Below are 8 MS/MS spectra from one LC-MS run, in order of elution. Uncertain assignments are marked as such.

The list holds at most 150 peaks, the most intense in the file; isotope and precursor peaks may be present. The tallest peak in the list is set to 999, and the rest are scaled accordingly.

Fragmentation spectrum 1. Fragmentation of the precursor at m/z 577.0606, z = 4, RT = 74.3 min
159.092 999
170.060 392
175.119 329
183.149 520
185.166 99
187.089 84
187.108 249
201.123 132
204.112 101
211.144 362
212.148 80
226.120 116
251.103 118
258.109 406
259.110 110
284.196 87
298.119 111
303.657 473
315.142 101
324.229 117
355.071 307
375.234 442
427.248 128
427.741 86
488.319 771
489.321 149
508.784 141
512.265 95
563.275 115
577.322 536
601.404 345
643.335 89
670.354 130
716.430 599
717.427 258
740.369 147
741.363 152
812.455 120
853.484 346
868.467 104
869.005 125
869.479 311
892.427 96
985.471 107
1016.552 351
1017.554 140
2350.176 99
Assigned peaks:
* 159.092 = imm(W)
* 175.119 = y(1)
* 201.123 = internal IS
* 298.119 = b(2)-NH3
* 315.142 = b(2)
* 375.234 = y(3)
* 427.248 = y(7)^2
* 488.319 = y(4)
* 489.321 = y(4) 13C
* 508.784 = y(8)^2
* 601.404 = y(5)
* 716.430 = y(6)
* 717.427 = y(6) 13C
* 853.484 = y(7)
* 1016.552 = y(8)
* 1017.554 = y(8) 13C
Peptide: WQFKENDLKVYHDIIISR via the M+1 peak
Confidence: 90%
Also possible: none
PTMs: none

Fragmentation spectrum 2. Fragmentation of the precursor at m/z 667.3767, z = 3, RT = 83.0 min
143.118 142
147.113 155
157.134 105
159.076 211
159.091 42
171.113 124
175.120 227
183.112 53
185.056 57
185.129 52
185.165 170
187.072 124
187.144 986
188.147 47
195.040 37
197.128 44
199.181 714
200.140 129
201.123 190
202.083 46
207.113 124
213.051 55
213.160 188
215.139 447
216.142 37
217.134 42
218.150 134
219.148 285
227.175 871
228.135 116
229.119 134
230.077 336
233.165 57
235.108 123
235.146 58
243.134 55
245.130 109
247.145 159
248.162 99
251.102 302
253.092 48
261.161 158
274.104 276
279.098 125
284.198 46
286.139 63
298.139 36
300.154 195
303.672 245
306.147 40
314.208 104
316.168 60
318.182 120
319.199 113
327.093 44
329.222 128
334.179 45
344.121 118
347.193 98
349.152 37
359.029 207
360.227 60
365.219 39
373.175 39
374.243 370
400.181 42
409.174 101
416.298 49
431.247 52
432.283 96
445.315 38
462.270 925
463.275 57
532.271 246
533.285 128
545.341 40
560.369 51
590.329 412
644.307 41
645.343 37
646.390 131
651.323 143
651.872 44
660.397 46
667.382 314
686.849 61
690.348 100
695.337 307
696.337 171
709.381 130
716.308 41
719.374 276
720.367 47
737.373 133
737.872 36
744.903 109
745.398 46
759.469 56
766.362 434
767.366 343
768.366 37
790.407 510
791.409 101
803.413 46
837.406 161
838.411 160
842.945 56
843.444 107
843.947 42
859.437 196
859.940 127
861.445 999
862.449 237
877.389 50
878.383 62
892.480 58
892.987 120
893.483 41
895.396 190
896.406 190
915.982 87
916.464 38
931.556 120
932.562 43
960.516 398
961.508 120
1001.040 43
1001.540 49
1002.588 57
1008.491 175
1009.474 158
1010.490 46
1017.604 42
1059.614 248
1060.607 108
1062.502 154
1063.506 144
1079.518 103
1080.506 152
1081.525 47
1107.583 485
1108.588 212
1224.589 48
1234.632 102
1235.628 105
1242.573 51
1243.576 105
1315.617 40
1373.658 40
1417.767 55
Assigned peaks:
* 147.113 = y(1)
* 187.144 = a(2)
* 188.147 = a(2) 13C
* 197.128 = b(2)-H2O
* 215.139 = b(2)
* 216.142 = b(2) 13C
* 248.162 = y(2)
* 314.208 = b(3)
* 319.199 = y(3)
* 431.247 = b(8)-H2O^2
* 432.283 = y(4)
* 560.369 = y(5)
* 842.945 = y(15)^2
* 843.444 = y(15)^2 13C
* 843.947 = y(15)^2 13C2
* 892.480 = y(16)^2
* 892.987 = y(16)^2 13C
* 893.483 = y(16)^2 13C2
* 1234.632 = y(11)
* 1235.628 = y(11) 13C
Peptide: TIVLVTHDMDEALKLATK via the M+2 peak
Confidence: 60%
Also possible: none

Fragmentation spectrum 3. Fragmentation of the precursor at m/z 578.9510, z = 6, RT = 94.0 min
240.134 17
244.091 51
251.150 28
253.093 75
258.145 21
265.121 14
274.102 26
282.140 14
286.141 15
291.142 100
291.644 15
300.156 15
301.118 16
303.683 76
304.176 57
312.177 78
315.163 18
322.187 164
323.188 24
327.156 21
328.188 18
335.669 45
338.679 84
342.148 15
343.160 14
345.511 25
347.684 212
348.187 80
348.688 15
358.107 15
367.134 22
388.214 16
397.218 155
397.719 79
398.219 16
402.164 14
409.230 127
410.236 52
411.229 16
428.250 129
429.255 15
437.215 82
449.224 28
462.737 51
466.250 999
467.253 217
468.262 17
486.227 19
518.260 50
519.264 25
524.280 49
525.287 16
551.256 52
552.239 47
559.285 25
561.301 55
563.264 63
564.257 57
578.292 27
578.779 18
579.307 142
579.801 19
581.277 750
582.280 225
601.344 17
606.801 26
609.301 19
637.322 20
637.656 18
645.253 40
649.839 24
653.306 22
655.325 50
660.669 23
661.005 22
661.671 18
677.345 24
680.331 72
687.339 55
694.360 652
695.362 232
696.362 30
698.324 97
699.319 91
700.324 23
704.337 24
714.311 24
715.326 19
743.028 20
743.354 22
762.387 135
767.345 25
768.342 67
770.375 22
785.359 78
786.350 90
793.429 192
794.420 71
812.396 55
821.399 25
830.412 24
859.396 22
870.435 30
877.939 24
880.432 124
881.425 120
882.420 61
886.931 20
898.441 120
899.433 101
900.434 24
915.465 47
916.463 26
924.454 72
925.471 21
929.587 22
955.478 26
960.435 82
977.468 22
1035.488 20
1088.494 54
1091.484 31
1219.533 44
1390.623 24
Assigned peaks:
* 240.134 = internal KE-H2O
* 244.091 = internal DQ
* 251.150 = internal LH
* 253.093 = internal HD
* 258.145 = internal KE
* 274.102 = internal TGD
* 282.140 = y(5)-H2O^2
* 286.141 = internal LDG
* 291.142 = y(5)^2
* 291.644 = y(5)^2 13C
* 300.156 = internal EGL
* 304.176 = b(3)-H2O
* 312.177 = y(2)
* 315.163 = internal KEG
* 322.187 = b(3)
* 323.188 = b(3) 13C
* 328.188 = internal VLD
* 338.679 = y(6)-H2O^2
* 347.684 = y(6)^2
* 348.187 = y(6)^2 13C
* 348.688 = y(6)^2 13C2
* 367.134 = internal HDN
* 388.214 = y(7)-H2O^2
* 397.218 = y(7)^2
* 397.719 = y(7)^2 13C
* 398.219 = y(7)^2 13C2
* 409.230 = y(3)
* 410.236 = y(3) 13C
* 428.250 = internal IKEG
* 429.255 = internal IKEG 13C
* 437.215 = b(4)
* 449.224 = y(4)-NH3
* 462.737 = y(8)^2
* 466.250 = y(4)
* 467.253 = y(4) 13C
* 551.256 = b(5)
* 563.264 = y(5)-H2O
* 581.277 = y(5)
* 582.280 = y(5) 13C
* 606.801 = b(11)^2
* 660.669 = b(18)^3
* 661.005 = b(18)^3 13C
* 694.360 = y(6)
* 695.362 = y(6) 13C
* 696.362 = y(6) 13C2
* 698.324 = b(6)
* 767.345 = b(7)-H2O
* 768.342 = b(7)-H2O 13C
* 770.375 = b(14)-H2O^2
* 785.359 = b(7)
* 793.429 = y(7)
* 821.399 = b(15)-NH3^2
* 877.939 = b(16)-NH3^2
* 880.432 = b(8)-H2O
* 898.441 = b(8)
Peptide: ALHDNFSIKEGLMTTIHAYTGDQMVLDGPHR via the M+1 peak
Confidence: 30%
Also possible: ALHDNFSIKEGLMTTIHAYTGDQ(+0.98)MVLDGPHR (25%)

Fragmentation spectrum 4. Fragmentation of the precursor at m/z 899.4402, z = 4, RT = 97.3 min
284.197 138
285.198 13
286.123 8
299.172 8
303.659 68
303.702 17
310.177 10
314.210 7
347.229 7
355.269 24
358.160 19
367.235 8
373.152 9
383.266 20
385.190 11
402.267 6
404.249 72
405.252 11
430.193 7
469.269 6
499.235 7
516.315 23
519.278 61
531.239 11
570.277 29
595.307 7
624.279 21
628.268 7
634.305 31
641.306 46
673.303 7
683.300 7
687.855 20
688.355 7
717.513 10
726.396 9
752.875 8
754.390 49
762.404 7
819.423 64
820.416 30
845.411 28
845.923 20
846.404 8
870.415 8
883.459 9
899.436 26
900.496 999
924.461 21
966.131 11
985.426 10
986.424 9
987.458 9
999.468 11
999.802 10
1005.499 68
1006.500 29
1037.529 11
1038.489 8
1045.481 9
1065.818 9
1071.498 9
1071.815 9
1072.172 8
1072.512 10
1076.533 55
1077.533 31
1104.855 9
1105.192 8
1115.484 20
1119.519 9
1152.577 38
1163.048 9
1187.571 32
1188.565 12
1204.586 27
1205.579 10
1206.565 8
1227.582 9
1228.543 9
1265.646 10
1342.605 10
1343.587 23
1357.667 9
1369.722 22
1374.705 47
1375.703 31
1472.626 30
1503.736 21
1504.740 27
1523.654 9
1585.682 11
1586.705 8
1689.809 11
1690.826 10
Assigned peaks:
* 284.197 = b(3)
* 285.198 = b(3) 13C
* 299.172 = internal GLQ
* 314.210 = internal IVT
* 347.229 = y(3)
* 355.269 = a(4)
* 373.152 = internal WEG
* 383.266 = b(4)
* 404.249 = y(4)
* 405.252 = y(4) 13C
* 519.278 = y(5)
* 634.305 = y(6)
* 687.855 = y(13)^2
* 688.355 = y(13)^2 13C
* 762.404 = y(7)
* 819.423 = y(8)
* 845.411 = y(15)^2
* 899.436 = precursor^4
* 924.461 = y(17)^2
* 999.468 = y(28)^3
* 999.802 = y(28)^3 13C
* 1005.499 = y(9)
* 1006.500 = y(9) 13C
* 1045.481 = y(19)^2
* 1071.498 = y(30)^3
* 1076.533 = y(10)
* 1077.533 = y(10) 13C
* 1187.571 = y(11)-NH3
* 1188.565 = y(11)-NH3 13C
* 1204.586 = y(11)
* 1357.667 = y(13)-NH3
* 1374.705 = y(13)
* 1375.703 = y(13) 13C
* 1503.736 = y(14)
* 1504.740 = y(14) 13C
* 1689.809 = y(15)
* 1690.826 = y(15) 13C
Peptide: VAIVTDTGGVDDKSFNQSAWEGLQAWGKDN(+0.98)GLSK
Confidence: 98%
Also possible: none
PTMs: deamidation on N30; Error: +1.2 ppm

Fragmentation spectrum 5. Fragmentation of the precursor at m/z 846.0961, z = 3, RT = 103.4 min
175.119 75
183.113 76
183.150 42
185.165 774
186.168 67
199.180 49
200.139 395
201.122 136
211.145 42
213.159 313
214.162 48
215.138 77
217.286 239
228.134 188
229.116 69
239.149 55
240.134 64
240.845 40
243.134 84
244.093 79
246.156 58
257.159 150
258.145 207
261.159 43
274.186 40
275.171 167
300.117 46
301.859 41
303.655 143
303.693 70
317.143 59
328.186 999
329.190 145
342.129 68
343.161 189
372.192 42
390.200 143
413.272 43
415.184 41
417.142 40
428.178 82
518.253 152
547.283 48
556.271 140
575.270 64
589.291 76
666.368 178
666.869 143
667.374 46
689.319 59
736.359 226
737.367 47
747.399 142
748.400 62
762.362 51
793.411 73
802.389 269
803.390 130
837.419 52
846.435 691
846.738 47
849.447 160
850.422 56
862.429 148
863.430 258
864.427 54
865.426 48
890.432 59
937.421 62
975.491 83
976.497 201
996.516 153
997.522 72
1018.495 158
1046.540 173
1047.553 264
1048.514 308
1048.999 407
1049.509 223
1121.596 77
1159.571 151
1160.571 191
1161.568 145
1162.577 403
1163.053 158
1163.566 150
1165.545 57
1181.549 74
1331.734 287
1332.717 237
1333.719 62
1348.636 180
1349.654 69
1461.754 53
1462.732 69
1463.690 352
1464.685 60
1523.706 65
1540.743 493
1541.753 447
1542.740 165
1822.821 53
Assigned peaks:
* 185.165 = a(2)
* 186.168 = a(2) 13C
* 213.159 = b(2)
* 214.162 = b(2) 13C
* 257.159 = y(2)-H2O
* 258.145 = y(2)-NH3
* 275.171 = y(2)
* 328.186 = b(3)
* 329.190 = b(3) 13C
* 372.192 = y(3)-H2O
* 390.200 = y(3)
* 518.253 = y(4)
* 589.291 = y(5)
* 736.359 = y(6)
* 737.367 = y(6) 13C
* 762.362 = b(7)
* 849.447 = y(7)
* 862.429 = a(8)
* 890.432 = b(8)
* 996.516 = y(8)
* 997.522 = y(8) 13C
* 1048.514 = y(17)^2
* 1159.571 = y(9)
* 1160.571 = y(9) 13C
* 1161.568 = y(9) 13C2
* 1162.577 = y(19)^2
* 1523.706 = b(13)-NH3
* 1540.743 = b(13)
* 1541.753 = b(13) 13C
Peptide: VIDLPSDQKPYVYFIFAQDQK with a sodium ion in place of a proton (+21.982 Da) (unlocalised)
Confidence: 90%
Also possible: none

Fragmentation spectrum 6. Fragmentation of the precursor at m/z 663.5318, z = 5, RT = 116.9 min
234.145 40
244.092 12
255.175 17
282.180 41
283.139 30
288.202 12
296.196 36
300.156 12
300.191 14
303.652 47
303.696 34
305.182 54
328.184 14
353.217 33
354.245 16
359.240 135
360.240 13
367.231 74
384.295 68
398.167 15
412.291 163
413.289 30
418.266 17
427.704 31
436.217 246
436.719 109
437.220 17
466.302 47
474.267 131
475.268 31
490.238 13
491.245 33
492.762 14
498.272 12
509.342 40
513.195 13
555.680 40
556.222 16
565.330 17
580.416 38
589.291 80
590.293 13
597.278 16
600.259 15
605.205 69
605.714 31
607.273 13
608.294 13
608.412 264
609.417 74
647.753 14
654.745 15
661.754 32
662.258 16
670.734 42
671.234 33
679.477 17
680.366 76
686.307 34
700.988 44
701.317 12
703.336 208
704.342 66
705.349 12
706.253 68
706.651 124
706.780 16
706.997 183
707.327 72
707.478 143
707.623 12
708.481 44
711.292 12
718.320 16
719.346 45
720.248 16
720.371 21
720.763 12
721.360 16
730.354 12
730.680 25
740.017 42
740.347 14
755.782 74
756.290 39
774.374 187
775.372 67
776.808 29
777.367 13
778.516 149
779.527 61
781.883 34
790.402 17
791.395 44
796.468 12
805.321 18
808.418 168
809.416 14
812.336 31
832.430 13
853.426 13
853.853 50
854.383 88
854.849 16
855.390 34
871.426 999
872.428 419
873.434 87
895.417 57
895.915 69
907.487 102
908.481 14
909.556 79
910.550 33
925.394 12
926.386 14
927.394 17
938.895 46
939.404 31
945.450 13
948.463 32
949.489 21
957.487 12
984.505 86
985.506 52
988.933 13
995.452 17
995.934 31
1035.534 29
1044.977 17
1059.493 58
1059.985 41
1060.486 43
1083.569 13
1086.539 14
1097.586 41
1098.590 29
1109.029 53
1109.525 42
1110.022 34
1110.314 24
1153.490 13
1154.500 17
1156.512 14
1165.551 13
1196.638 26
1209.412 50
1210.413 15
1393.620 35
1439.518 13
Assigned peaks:
* 255.175 = b(5)^2
* 282.180 = b(3)-NH3
* 283.139 = internal PAN
* 288.202 = y(2)
* 296.196 = b(6)-NH3^2
* 300.156 = internal DAI
* 328.184 = internal IDV
* 354.245 = b(7)^2
* 359.240 = y(3)
* 360.240 = y(3) 13C
* 367.231 = internal GIPV
* 384.295 = a(4)
* 398.167 = internal NADP
* 412.291 = b(4)
* 427.704 = y(8)-NH3^2
* 436.217 = y(8)^2
* 436.719 = y(8)^2 13C
* 437.220 = y(8)^2 13C2
* 474.267 = y(4)
* 475.268 = y(4) 13C
* 492.762 = y(9)^2
* 498.272 = internal PVVAM
* 509.342 = b(5)
* 513.195 = internal PANDD
* 556.222 = internal PDDID
* 580.416 = a(6)
* 589.291 = y(5)
* 590.293 = y(5) 13C
* 608.412 = b(6)
* 609.417 = b(6) 13C
* 686.307 = y(6)-NH3
* 703.336 = y(6)
* 704.342 = y(6) 13C
* 705.349 = y(6) 13C2
* 707.478 = b(7)
* 708.481 = b(7) 13C
* 774.374 = y(7)
* 775.372 = y(7) 13C
* 778.516 = b(8)
* 781.883 = b(15)^2
* 871.426 = y(8)
* 872.428 = y(8) 13C
* 873.434 = y(8) 13C2
* 909.556 = b(9)
* 984.505 = y(9)
* 985.506 = y(9) 13C
* 1059.493 = b(20)^2
* 1059.985 = b(20)^2 13C
* 1060.486 = b(20)^2 13C2
* 1097.586 = y(10)
* 1098.590 = y(10) 13C
* 1109.029 = b(21)^2
* 1109.525 = b(21)^2 13C
* 1110.022 = b(21)^2 13C2
Peptide: KLGIPVVAMVDTNADPDDIDVIIPANDDAIR with a calcium ion in place of two protons (+37.947 Da) (unlocalised)
Confidence: 90%
Also possible: none

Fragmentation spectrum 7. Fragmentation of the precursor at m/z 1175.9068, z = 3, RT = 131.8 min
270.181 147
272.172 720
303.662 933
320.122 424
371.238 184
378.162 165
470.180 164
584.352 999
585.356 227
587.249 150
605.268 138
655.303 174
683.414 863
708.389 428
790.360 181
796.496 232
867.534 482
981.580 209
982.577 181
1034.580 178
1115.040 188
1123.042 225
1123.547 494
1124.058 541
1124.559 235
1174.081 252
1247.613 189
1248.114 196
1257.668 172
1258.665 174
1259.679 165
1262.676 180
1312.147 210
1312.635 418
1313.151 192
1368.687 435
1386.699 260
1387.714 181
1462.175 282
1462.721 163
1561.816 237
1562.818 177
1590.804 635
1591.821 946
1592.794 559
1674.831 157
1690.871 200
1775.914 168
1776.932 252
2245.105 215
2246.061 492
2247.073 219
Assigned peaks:
* 270.181 = internal IVG
* 272.172 = y(2)
* 320.122 = internal FGD
* 371.238 = y(3)
* 584.352 = y(6)
* 585.356 = y(6) 13C
* 587.249 = b(6)-NH3
* 655.303 = internal PNEEGK
* 683.414 = y(7)
* 790.360 = b(7)
* 796.496 = y(8)
* 867.534 = y(9)
* 1115.040 = y(21)-NH3^2
* 1123.547 = y(21)^2
* 1124.058 = y(21)^2 13C
* 1124.559 = y(21)^2 13C2
* 1174.081 = y(22)^2
* 1247.613 = y(23)^2
* 1248.114 = y(23)^2 13C
* 1258.665 = y(12)
* 1259.679 = y(12) 13C
* 1312.147 = y(24)^2
* 1368.687 = y(25)^2
* 1591.821 = y(15)
* 1776.932 = y(17)
Peptide: GQFGDVWIEFTPNEEGKGFEFEN(+0.98)AIVGGVVPR
Confidence: 35%
Also possible: GQFGDVWIEFTPN(+0.98)EEGKGFEFENAIVGGVVPR (10%)

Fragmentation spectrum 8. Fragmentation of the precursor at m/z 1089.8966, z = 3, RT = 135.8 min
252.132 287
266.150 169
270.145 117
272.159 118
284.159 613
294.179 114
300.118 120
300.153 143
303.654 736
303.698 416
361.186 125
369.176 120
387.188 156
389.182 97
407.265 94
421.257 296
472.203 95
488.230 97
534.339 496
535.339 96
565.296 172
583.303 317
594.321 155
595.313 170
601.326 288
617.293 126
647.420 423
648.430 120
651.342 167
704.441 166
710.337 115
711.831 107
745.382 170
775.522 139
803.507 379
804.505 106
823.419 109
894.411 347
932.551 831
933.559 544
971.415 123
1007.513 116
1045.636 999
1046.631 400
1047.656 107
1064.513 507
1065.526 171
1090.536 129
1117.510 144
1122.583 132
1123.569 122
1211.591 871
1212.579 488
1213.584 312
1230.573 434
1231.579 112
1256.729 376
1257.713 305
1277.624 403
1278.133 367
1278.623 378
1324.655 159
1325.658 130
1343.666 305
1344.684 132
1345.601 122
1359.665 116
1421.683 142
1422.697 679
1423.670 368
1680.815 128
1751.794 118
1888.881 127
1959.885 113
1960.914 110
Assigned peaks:
* 272.159 = internal SIA
* 284.159 = b(3)-H2O
* 294.179 = y(2)
* 300.153 = internal IAD
* 387.188 = internal SIAD
* 389.182 = internal PAGY
* 407.265 = y(3)
* 472.203 = internal IQN(+0.98)D
* 583.303 = b(6)-H2O
* 601.326 = b(6)
* 617.293 = internal PAGYID
* 651.342 = y(5)
* 894.411 = y(7)
* 1007.513 = y(8)
* 1064.513 = y(9)
* 1122.583 = b(21)-NH3^2
* 1211.591 = y(10)
* 1277.624 = y(22)^2
* 1278.133 = y(22)^2 13C
* 1324.655 = y(11)
* 1325.658 = y(11) 13C
* 1422.697 = b(26)-NH3^2
* 1680.815 = y(14)
Peptide: ITSIADIPAGYIDKENELIFGIQN(+0.98)DELFK
Confidence: 70%
Also possible: ITSIADIPAGYIDKENELIFGIQ(+0.98)NDELFK (20%)

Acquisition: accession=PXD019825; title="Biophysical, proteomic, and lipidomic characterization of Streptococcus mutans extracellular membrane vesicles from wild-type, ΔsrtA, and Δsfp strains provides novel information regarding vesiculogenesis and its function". The sample material stems from Streptococcus mutans serotype C. Conditions of this sample: material: cytoplasmic membrane; medium: Terleckyj defined medium; genotype: wild type. Enzyme used for proteolysis: trypsin. MS used: Q Exactive HF.